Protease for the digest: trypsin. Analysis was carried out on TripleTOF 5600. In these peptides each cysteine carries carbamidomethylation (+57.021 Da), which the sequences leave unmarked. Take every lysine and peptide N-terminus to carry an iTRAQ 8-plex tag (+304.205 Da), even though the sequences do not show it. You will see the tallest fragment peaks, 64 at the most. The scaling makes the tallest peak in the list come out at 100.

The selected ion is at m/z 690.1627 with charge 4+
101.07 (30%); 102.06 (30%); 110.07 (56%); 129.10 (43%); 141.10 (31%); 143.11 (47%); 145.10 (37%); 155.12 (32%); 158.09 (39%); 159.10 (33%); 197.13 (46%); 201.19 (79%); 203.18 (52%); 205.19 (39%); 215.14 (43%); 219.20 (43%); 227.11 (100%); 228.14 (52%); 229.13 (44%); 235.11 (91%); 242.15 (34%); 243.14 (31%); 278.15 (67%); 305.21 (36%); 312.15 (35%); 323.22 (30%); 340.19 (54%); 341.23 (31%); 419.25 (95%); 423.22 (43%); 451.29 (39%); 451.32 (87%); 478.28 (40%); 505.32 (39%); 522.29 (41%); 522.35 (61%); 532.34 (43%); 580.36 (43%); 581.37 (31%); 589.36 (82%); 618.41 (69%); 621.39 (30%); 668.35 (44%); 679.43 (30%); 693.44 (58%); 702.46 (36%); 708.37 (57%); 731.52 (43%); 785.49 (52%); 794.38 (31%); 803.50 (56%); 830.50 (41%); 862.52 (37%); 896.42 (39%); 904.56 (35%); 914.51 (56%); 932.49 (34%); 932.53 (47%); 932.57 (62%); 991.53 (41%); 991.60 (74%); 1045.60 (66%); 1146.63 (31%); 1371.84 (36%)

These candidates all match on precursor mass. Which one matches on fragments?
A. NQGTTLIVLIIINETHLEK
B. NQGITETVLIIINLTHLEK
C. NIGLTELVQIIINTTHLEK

Which one? C, NIGLTELVQIIINTTHLEK.

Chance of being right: 99%
Peak annotations: imm. Q (101.07), imm. H (110.07), whole tag (305.21), b1 (419.25), y1 (451.32), b2 (532.34), y2 (580.36), b3 (589.36), y3 (693.44), b4 (702.46), b5-18 (785.49), b5 (803.50), y4 (830.50), y13-18^2 (904.56), b6-18 (914.51), b6 (932.53), b7 (1045.60), y7 (1146.63)